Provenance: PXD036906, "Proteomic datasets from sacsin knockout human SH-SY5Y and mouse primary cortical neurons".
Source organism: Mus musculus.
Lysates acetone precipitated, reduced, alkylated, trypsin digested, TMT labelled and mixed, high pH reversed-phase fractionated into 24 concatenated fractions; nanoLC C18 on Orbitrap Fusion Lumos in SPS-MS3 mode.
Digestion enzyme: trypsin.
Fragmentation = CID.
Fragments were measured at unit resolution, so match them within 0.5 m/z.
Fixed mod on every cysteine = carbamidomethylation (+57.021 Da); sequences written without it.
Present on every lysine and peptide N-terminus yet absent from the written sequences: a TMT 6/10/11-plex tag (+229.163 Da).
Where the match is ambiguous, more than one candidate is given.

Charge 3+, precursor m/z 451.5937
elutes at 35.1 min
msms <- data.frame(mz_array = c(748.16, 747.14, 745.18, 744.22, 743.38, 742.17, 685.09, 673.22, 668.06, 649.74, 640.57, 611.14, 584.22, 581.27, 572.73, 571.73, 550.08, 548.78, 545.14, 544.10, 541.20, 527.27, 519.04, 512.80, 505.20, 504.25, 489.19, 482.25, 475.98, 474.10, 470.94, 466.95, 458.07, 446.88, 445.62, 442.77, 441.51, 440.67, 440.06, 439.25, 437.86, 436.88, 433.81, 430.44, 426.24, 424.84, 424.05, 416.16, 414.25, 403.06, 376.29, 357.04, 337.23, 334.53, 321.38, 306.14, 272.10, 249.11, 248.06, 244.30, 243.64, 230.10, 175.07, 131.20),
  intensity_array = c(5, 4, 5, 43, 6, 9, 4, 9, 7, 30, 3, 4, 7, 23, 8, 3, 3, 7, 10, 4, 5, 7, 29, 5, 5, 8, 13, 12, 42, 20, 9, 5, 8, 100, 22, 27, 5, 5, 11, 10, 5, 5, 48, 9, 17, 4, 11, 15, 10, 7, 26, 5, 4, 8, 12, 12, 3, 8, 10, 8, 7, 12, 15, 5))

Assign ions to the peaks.
175.07 is y1 | 272.10 is y2 | 306.14 is y5^2 | 445.62 is parent-18^3 | 474.10 is y4 | 475.98 is b7^2

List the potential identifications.
1. LQLTGHAMPR, 0.99